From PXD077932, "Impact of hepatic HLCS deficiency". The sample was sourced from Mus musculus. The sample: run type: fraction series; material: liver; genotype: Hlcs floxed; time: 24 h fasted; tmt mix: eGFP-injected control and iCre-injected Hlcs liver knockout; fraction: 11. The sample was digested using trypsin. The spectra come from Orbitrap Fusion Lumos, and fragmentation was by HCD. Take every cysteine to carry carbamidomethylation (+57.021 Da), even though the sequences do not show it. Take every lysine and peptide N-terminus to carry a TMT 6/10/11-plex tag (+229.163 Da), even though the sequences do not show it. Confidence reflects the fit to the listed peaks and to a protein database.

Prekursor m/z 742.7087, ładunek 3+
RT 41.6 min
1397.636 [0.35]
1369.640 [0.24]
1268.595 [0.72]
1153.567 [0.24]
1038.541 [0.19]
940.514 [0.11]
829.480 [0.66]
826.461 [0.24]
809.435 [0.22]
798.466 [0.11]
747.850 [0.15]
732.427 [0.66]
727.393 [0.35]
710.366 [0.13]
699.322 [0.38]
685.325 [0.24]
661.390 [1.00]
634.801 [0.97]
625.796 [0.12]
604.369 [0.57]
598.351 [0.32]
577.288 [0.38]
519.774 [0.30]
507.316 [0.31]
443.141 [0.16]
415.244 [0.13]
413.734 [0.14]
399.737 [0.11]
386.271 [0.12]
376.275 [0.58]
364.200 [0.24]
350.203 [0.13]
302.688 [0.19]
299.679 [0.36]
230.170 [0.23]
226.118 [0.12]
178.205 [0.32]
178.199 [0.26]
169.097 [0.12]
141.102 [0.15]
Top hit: RPDEVPDDDEPAGPMK
Match probability: 0.99
Competing matches: none
Modified residues: only the fixed ones | Theoretical neutral mass: 2225.1040 Da | Backbone bonds with an ion: 13 of 15 | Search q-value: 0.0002 | Protein match: Neuroplastin (Nptn, P97300) | Residues: 364-379 | Measured neutral mass: 2225.104 Da
Peak annotations: internal PA-CO 141.102, internal PA 169.097, internal PAG 226.118, tag ion 230.170, b3++ 299.679, y3++ 302.688, b4++ 364.200, y1+ 376.275, b1+ 386.271, b5++ 413.734, y6++ 415.244, internal PDDD 443.141, y2+ 507.316, b7++ 519.774, b8++ 577.288, b3+ 598.351, y3+ 604.369, b9-H2O++ 625.796, b9++ 634.801, y4+ 661.390, b10++ 699.322, b4-NH3+ 710.366, b4+ 727.393, y5+ 732.427, b11++ 747.850, a5+ 798.466, b5-NH3+ 809.435, b5+ 826.461, y6+ 829.480, y7-H2O+ 940.514, b7+ 1038.541, b8+ 1153.567, b9+ 1268.595, a10+ 1369.640, b10+ 1397.636